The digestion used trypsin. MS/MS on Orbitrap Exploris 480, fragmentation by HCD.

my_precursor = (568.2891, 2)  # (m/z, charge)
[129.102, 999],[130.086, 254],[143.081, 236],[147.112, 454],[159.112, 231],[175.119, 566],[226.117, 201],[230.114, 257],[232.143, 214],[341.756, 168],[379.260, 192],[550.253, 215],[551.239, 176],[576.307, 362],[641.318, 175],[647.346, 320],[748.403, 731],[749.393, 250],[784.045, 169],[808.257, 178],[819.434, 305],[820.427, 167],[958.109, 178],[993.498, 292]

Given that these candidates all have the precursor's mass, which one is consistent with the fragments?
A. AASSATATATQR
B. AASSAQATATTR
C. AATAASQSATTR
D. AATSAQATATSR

The peptide is AASSATATATQR (A). b and y ions that find a matching peak: 8 for A, 6 for B, 3 for C and 3 for D.

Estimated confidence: 0.99
Peak annotations: 143.081 b_2 | 175.119 y_1 | 230.114 b_3 | 576.307 y_5 | 647.346 y_6 | 748.403 y_7 | 819.434 y_8 | 993.498 y_10